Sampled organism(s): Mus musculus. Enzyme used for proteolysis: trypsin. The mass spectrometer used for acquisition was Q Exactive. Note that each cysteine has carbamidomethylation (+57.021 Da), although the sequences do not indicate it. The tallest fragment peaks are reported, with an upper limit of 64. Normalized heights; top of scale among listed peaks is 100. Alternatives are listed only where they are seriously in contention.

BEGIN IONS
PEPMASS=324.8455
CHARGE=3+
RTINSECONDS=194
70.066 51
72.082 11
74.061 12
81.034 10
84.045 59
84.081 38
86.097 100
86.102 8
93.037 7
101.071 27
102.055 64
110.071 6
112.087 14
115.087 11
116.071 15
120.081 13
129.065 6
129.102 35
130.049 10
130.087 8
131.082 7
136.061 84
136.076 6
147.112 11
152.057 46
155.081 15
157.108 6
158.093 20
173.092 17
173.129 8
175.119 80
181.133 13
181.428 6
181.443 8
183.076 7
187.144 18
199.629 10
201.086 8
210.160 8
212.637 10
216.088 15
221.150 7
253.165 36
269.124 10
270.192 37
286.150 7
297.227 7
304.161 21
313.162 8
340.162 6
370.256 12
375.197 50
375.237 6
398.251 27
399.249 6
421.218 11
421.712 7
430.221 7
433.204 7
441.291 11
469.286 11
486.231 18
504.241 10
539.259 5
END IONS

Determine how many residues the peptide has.
Residues: 8.

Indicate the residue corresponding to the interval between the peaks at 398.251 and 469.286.
Observed 71.035, residue mass 71.037, matched to alanine (A).

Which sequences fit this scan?
#1 LRQAEAER | 0.99

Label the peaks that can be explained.
y1 +R = 175.119 | y2 +E = 304.161 | y3 +A = 375.197 | y4 +E = 504.241 | y7(2+) +RQA = 430.221 | b2 +LR = 270.192 | b3 +Q = 398.251 | b3(2+) = 199.629 | b4 +A = 469.286 | y1-H2O = 157.108 | y1-NH3 = 158.093 | y2-H2O = 286.150 | y4-H2O = 486.231 | y7-H2O(2+) = 421.218 | y7-NH3(2+) = 421.712 | b2-NH3 = 253.165 | a3 = 370.256 | a4 = 441.291 | E-H2O immonium = 84.045 | L/I immonium = 86.097 | Q immonium = 101.071 | E immonium = 102.055 | R-NH3 immonium = 112.087

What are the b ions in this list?
b2, b3 and b4.

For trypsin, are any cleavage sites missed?
Uncut after R2; total 1.